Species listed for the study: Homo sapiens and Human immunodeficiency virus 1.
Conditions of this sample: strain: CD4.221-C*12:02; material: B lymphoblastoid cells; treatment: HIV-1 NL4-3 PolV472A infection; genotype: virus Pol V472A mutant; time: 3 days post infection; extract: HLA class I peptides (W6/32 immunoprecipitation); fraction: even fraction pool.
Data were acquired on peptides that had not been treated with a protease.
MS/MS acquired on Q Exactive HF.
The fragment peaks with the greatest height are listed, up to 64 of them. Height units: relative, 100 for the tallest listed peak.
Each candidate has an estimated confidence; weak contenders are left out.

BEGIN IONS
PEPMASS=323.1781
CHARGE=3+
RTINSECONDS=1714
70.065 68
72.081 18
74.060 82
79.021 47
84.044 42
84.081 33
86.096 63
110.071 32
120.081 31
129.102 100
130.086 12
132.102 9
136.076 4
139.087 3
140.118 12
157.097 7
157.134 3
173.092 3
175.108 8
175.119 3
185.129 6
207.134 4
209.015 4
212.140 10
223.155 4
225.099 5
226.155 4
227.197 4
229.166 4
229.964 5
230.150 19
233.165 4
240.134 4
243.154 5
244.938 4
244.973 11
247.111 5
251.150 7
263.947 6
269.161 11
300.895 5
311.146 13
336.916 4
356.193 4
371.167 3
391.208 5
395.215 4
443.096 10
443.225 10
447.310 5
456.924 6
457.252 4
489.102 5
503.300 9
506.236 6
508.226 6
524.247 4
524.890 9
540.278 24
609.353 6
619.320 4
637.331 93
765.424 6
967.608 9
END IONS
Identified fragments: 132.102 -> y1, 269.161 -> y2, 356.193 -> y3, 443.225 -> y4, 540.278 -> y5, 637.331 -> y6, 765.424 -> y7, 251.150 -> y2-H2O, 619.320 -> y6-H2O, 157.097 -> b3-H2O²⁺, 74.060 -> a1, 175.108 -> a2, 212.140 -> int TK-H2O, 225.099 -> int SH, 226.155 -> int KP, 230.150 -> int TK, 506.236 -> int PPSSH, 70.065 -> immonium P, 84.081 -> immonium K-NH3, 86.096 -> immonium L/I, 110.071 -> immonium H
Proposed peptide: TTKPPSSHL
ID confidence: almost certain
Other possibilities: none found
Formula: C42H70N12O14 | Mass error: -1.0 ppm | Intensity explained: 53% | Backbone bonds with an ion: 7 of 8 | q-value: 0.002 | Protein match: Bridge-like lipid transfer protein family member 1 (BLTP1, Q2LD37) | Residues: 235-243 | Order not fixed by the main ion series: none